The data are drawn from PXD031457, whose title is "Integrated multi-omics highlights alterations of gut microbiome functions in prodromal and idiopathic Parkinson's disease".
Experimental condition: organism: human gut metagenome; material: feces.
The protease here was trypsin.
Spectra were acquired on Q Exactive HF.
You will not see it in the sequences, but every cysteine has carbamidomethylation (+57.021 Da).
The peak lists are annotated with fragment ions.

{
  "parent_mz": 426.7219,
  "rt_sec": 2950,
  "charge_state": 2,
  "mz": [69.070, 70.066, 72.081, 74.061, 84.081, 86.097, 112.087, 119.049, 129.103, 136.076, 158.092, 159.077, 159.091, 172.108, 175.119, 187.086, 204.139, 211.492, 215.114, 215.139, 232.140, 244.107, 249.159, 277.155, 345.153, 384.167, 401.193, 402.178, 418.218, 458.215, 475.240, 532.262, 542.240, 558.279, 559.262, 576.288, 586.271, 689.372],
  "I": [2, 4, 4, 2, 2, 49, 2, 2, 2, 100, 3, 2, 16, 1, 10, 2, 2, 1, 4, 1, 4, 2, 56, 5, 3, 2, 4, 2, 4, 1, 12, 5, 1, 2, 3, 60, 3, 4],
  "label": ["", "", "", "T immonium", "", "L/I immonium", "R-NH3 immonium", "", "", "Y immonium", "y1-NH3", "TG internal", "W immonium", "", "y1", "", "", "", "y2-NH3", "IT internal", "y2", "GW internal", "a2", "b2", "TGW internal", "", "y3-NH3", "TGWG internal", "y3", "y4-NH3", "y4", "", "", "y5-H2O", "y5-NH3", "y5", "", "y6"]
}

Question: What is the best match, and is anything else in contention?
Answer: YITGWGR
Conf.: 99%
Could also be: none

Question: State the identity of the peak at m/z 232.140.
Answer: The ion y2 gives the peak at m/z 232.140; it corresponds to the last 2 residues (GR), charge 1+.

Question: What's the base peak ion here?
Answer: For m/z 136.076, the assignment is Y immonium: the immonium ion of tyrosine.